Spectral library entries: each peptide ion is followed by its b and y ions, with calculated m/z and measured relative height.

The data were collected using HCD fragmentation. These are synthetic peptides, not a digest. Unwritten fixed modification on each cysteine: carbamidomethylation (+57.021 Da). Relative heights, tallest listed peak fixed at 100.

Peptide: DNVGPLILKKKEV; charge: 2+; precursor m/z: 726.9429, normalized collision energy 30
118.086 ... 1 = y1 | 230.077 ... 100 = b2 | 247.129 ... 2 = y2 | 329.146 ... 17 = b3 | 375.224 ... 18 = y3 | 386.167 ... 10 = b4 | 429.295 ... 1 = y7++ | 483.220 ... 1 = b5
485.837 ... 1 = y8++ | 503.319 ... 17 = y4 | 534.363 ... 26 = y9++ | 562.874 ... 54 = y10++ | 596.304 ... 5 = b6 | 603.882 ... 23 = b11++ | 612.408 ... 21 = y11++ | 631.414 ... 18 = y5
668.403 ... 26 = b12++ | 669.429 ... 16 = y12++ | 709.388 ... 7 = b7 | 744.498 ... 22 = y6 | 822.472 ... 1 = b8 | 857.582 ... 11 = y7 | 970.666 ... 3 = y8 | 1067.719 ... 22 = y9
1078.662 ... 8 = b10 | 1124.740 ... 33 = y10 | 1206.757 ... 3 = b11 | 1223.809 ... 3 = y11

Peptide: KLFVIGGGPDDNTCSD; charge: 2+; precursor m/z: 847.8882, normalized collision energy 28
134.045 ... 5 = y1 | 221.077 ... 32 = y2 | 242.186 ... 10 = b2 | 381.107 ... 63 = y3 | 389.255 ... 20 = b3 | 482.155 ... 13 = y4 | 488.323 ... 55 = b4 | 550.293 ... 2 = b11++
596.198 ... 11 = y5 | 601.407 ... 100 = b5 | 607.314 ... 7 = b12++ | 657.838 ... 44 = b13++ | 711.225 ... 3 = y6 | 715.450 ... 12 = b7 | 737.853 ... 5 = b14++ | 772.472 ... 19 = b8
781.369 ... 4 = b15++ | 869.524 ... 2 = b9 | 923.305 ... 14 = y8 | 980.326 ... 11 = y9 | 984.551 ... 15 = b10 | 1037.348 ... 9 = y10 | 1094.369 ... 39 = y11 | 1099.578 ... 17 = b11
1207.453 ... 15 = y12 | 1213.621 ... 19 = b12 | 1314.669 ... 23 = b13 | 1474.699 ... 3 = b14

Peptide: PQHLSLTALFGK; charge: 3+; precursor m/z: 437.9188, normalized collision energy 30
147.113 ... 17 = y1 | 182.092 ... 4 = b3++ | 204.134 ... 57 = y2 | 226.119 ... 12 = b2 | 232.647 ... 4 = y4++ | 238.634 ... 13 = b4++ | 282.150 ... 66 = b5++ | 318.689 ... 5 = y6++
338.692 ... 10 = b6++ | 351.203 ... 100 = y3 | 363.178 ... 71 = b3 | 389.216 ... 16 = b7++ | 424.735 ... 10 = b8++ | 464.287 ... 59 = y4 | 476.262 ... 19 = b4 | 535.324 ... 78 = y5
543.819 ... 2 = y10++ | 563.294 ... 47 = b5 | 636.372 ... 86 = y6 | 676.378 ... 15 = b6 | 749.456 ... 21 = y7 | 777.425 ... 4 = b7 | 836.488 ... 13 = y8 | 848.462 ... 10 = b8
949.572 ... 3 = y9 | 961.547 ... 4 = b9

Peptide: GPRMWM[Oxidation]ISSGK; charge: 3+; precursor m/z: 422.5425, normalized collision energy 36
147.113 ... 81 = y1 | 155.081 ... 15 = b2 | 204.134 ... 91 = y2 | 291.166 ... 62 = y3 | 311.183 ... 31 = b3 | 378.198 ... 100 = y4 | 388.173 ... 6 = b6++ | 442.223 ... 26 = b4
491.282 ... 31 = y5 | 556.273 ... 8 = y9++ | 628.302 ... 37 = b5 | 775.338 ... 21 = b6

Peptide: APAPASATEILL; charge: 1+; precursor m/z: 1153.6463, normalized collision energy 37
169.097 ... 100 = b2 | 240.134 ... 45 = b3 | 245.186 ... 4 = y2 | 337.187 ... 52 = b4 | 408.224 ... 16 = b5 | 495.256 ... 18 = b6 | 566.293 ... 10 = b7 | 667.341 ... 5 = b8
796.384 ... 15 = b9 | 909.468 ... 4 = b10

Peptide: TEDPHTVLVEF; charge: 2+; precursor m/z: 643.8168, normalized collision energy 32
166.086 ... 100 = y1 | 295.129 ... 9 = y2 | 346.124 ... 6 = b3 | 390.680 ... 5 = b7++ | 447.222 ... 4 = b8++ | 580.236 ... 12 = b5 | 681.284 ... 22 = b6 | 780.352 ... 36 = b7
893.436 ... 86 = b8 | 941.509 ... 5 = y8 | 992.505 ... 33 = b9 | 1121.547 ... 14 = b10

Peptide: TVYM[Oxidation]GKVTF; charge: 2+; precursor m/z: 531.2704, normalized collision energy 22
166.086 ... 20 = y1 | 201.123 ... 43 = b2 | 267.134 ... 15 = y2 | 364.187 ... 6 = b3 | 398.207 ... 1 = b7++ | 431.212 ... 100 = y7++ | 448.731 ... 12 = b8++ | 480.747 ... 4 = y8++
494.297 ... 1 = y4 | 511.222 ... 5 = b4 | 551.319 ... 13 = y5 | 696.339 ... 10 = b6 | 698.354 ... 17 = y6 | 795.407 ... 19 = b7 | 861.417 ... 87 = y7 | 896.455 ... 19 = b8